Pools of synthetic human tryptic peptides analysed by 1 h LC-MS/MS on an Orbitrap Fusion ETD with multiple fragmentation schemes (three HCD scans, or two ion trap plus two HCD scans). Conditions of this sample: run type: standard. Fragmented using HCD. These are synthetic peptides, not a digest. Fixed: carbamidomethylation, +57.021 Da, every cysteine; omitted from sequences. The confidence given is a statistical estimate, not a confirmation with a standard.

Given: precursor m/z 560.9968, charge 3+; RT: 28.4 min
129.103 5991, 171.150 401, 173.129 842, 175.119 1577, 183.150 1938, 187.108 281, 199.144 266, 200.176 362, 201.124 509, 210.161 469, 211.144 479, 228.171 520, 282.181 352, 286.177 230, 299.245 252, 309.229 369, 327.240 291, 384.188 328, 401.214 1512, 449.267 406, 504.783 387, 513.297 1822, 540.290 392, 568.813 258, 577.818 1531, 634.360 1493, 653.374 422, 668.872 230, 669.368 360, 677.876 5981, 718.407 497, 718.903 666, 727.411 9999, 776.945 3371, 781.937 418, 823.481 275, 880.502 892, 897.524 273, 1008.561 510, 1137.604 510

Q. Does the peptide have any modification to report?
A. No modifications to list.

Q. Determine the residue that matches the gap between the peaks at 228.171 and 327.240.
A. They sit 99.069 apart, and that matches valine (V) (residue mass 99.068).

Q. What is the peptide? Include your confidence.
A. KVVSIEQGGLLRPER 99%

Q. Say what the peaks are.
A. y1 = 175.119, y3 = 401.214, y8 = 897.524, y8^2 = 449.267, y9^2 = 513.297, y10^2 = 577.818, y11^2 = 634.360, y12^2 = 677.876, y13^2 = 727.411, y14^2 = 776.945, b2 = 228.171, b3 = 327.240, y3-NH3 = 384.188, y4-NH3 = 540.290, y5-NH3 = 653.374, y9-NH3 = 1008.561, y9-NH3^2 = 504.783, y10-NH3 = 1137.604, y10-H2O^2 = 568.813, y12-H2O^2 = 668.872, y12-NH3^2 = 669.368, y13-H2O^2 = 718.407, y13-NH3^2 = 718.903, b2-H2O = 210.161, b2-NH3 = 211.144, b3-H2O = 309.229, a2 = 200.176, a3 = 299.245, internal VV-CO = 171.150, internal SI-CO = 173.129, internal VS = 187.108, internal VV = 199.144, internal SI = 201.124, internal VVS = 286.177

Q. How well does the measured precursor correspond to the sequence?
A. Taking 560.9967 as the calculated m/z, the error equals +0.2 ppm.

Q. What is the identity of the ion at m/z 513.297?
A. m/z 513.297 represents y9^2, namely the last 9 residues (QGGLLRPER), charge 2+.

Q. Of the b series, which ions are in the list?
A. b2 and b3.

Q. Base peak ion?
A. That's y13^2 at m/z 727.411, in other words the last 13 residues (VSIEQGGLLRPER), charge 2+.